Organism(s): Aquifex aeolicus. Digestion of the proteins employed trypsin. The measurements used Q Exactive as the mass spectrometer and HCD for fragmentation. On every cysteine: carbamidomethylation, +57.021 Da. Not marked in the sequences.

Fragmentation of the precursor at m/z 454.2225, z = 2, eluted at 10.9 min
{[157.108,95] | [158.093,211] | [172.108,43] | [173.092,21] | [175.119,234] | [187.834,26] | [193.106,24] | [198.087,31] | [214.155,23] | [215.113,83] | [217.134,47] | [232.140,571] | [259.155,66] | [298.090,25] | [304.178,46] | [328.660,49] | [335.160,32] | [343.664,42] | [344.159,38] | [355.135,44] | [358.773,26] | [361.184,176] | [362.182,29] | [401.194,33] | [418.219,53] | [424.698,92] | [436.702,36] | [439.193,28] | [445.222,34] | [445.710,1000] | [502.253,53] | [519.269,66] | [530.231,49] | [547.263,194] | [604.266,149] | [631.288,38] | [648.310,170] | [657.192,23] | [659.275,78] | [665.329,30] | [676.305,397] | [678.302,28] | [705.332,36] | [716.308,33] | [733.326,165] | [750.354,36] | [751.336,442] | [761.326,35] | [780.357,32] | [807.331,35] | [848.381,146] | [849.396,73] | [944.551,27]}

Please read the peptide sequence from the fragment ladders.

The precursor's neutral mass is 906.430 Da, given m/z 454.2225 and charge 2+.

y ladder from the C-terminus, baseline water + proton = 19.018:
y1 175.119: +156.101 = R
y2 232.140: +57.021 = G
y3 361.184: +129.044 = E
y5 604.266: +243.082 = a gap, perhaps D + Q, or E + N, or G + W
y6 751.336: +147.070 = F
Interval from the last y ion to the full peptide (MH+): 156.10 = R

b ions: N-terminus first, starting mass one proton (1.007):
b2 304.178: +303.171 = a gap, perhaps F + R
b3 418.219: +114.041 = N
b4 547.263: +129.044 = E
b5 676.305: +129.042 = E
b6 733.326: +57.021 = G
Between the last b ion and the whole peptide (MH+ - H2O): 156.10 = R

The peptide RFNEEGR is the match, with a theoretical mass of 906.431 Da.

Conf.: 99%
Interpreted peaks: {"y1": 175.119, "y2": 232.140, "y3": 361.184, "y5": 604.266, "y6": 751.336, "b2": 304.178, "b3": 418.219, "b4": 547.263, "b5": 676.305, "b6": 733.326, "y1-H2O": 157.108, "y1-NH3": 158.093, "y2-NH3": 215.113, "y3-NH3": 344.159, "b3-NH3": 401.194, "b4-NH3": 530.231, "b5-NH3": 659.275, "b6-NH3": 716.308, "a4": 519.269, "a5": 648.310, "a6": 705.332, "precursor-H2O++": 445.222, "precursor-NH3++": 445.710}